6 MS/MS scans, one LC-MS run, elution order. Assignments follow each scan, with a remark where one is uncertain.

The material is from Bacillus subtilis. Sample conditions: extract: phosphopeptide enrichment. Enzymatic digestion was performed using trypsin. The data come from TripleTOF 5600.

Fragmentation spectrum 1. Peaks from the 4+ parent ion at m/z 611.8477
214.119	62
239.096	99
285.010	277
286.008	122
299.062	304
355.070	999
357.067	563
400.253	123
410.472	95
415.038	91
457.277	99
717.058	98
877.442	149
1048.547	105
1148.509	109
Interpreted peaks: 400.253 y4, 457.277 y5, 877.442 y9
Proposed peptide: AKPAAAKGVYVKNVAVTSTMGPGVK
Chance of being right: 60%
Precursor neutral mass: 2443.362 Da

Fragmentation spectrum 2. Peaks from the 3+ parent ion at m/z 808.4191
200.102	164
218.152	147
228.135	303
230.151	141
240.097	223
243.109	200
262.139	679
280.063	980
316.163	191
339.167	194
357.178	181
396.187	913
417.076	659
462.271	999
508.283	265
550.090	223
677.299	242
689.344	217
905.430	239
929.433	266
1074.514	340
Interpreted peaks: 228.135 GGL internal, 243.109 b3, 262.139 y2, 339.167 b4-NH3, 357.178 EQV internal, 396.187 b5-NH3, 508.283 b6-H2O, 689.344 y6, 1074.514 y9
Proposed peptide: QGGLGIIHKNMSIEQQAEQVDK
Chance of being right: 60%
Precursor neutral mass: 2422.235 Da

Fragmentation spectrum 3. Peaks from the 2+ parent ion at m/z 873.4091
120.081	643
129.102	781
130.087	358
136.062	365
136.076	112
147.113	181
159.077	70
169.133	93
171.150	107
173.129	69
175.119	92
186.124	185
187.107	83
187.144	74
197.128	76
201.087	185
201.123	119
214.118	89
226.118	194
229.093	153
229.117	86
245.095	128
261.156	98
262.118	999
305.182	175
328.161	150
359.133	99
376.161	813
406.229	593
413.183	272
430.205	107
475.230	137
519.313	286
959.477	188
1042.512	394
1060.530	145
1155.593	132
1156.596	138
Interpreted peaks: 120.081 immonium F, 129.102 y1-H2O, 130.087 y1-NH3, 147.113 y1, 159.077 TG internal, 186.124 NV-CO internal, 201.087 AE internal, 214.118 NV internal, 229.093 NN internal, 245.095 b2-NH3, 262.118 b2, 305.182 y3, 328.161 NNV internal, 359.133 b3-NH3, 376.161 b3, 406.229 y4, 475.230 b4, 519.313 y5, 959.477 y10-H3PO4, 1060.530 y11-H3PO4
Proposed peptide: FNNVLTS(+79.97)NGAEITGTK
Chance of being right: 90%
Alternatives: FNNVLT(+79.97)SNGAEITGTK (prob. 5%)
Same sequence; the site is what is uncertain.
Chemical formula: C71H117N20O29P
Share of listed intensity explained: 71%
Precursor neutral mass: 1744.804 Da

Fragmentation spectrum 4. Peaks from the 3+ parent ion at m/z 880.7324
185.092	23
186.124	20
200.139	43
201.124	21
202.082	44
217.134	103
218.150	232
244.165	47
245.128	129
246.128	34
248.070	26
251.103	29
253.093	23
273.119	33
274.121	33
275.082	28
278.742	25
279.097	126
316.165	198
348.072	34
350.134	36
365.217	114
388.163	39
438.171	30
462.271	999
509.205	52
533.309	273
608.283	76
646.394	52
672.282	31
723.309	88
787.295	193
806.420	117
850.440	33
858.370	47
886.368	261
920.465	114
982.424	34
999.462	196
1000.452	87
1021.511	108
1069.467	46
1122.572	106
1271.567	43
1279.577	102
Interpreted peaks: 200.139 y2-H2O, 201.124 y2-NH3, 202.082 SN internal, 217.134 PF-CO internal, 218.150 y2, 245.128 PF internal, 246.128 C(+57.02)L-CO internal, 248.070 SC(+57.02) internal, 251.103 a2, 253.093 HD internal, 273.119 SNA internal, 274.121 C(+57.02)L internal, 275.082 NC(+57.02) internal, 279.097 b2, 316.165 APF internal, 350.134 b3, 365.217 y3, 388.163 NC(+57.02)L internal, 438.171 ANHD internal, 462.271 y4, 533.309 y5, 646.394 y6, 672.282 b6, 787.295 b7, 806.420 y7, 858.370 a8, 886.368 b8, 920.465 y8, 982.424 b9-NH3, 999.462 b9, 1021.511 y9, 1069.467 b10-NH3, 1122.572 y10, 1271.567 b12
Proposed peptide: YDAANHDVISNASC(+57.02)TTNC(+57.02)LAPFAK
Chance of being right: 99%
Chemical formula: C111H170N32O39S2
Share of listed intensity explained: 87%
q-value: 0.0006
Precursor neutral mass: 2639.175 Da

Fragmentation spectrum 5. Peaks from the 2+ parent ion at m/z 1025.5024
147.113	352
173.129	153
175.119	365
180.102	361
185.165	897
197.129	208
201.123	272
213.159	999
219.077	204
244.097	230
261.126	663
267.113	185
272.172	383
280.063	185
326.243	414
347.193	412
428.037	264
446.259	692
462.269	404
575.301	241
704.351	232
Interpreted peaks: 147.113 y1, 185.165 a2, 213.159 b2, 219.077 M(+15.99)A internal, 261.126 LM(+15.99) internal, 326.243 b3, 347.193 y3, 446.259 y4, 575.301 y5, 704.351 y6
Proposed peptide: IVLM(+15.99)ASEEGGTEIEEVAEK
Chance of being right: 90%
Chemical formula: C86H144N20O35S
Share of listed intensity explained: 63%
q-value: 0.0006
Precursor neutral mass: 2048.990 Da

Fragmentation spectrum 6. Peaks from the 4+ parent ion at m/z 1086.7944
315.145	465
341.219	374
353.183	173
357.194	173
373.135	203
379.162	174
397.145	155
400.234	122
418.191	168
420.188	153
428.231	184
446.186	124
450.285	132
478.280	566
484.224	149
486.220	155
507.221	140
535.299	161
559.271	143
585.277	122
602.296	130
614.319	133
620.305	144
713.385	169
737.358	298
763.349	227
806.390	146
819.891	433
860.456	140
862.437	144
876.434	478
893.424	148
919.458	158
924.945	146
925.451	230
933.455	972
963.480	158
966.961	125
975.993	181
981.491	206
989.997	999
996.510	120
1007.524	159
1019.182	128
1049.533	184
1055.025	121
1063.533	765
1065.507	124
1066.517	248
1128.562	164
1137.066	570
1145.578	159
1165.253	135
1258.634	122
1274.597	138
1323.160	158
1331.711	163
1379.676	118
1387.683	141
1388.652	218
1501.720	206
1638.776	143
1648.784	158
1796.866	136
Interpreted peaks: 315.145 AGW internal, 341.219 b3, 357.194 GWI internal, 373.135 NEE internal, 379.162 SYQ internal, 397.145 HGSD internal, 420.188 YQQ internal, 428.231 AGWI internal, 446.186 MAGW internal, 450.285 a4, 478.280 b4, 486.220 NEEL internal, 507.221 SYQQ internal, 535.299 b5, 737.358 b7, 819.891 b15(2+), 876.434 b16(2+), 919.458 b9-H2O, 924.945 b17-NH3(2+), 925.451 b17-NH3(2+) iso1, 933.455 b17(2+), 981.491 y8, 989.997 b18(2+), 1055.025 b19-NH3(2+), 1063.533 b19(2+), 1066.517 b10, 1128.562 b20-NH3(2+), 1137.066 b20(2+), 1638.776 b15
Proposed peptide: NIIHGSDSLESAEREINIFFKNEELVSYQQLMAGWIY
Chance of being right: 90%
Chemical formula: C196H295N49O61S
Share of listed intensity explained: 63%
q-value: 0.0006
Precursor neutral mass: 4343.148 Da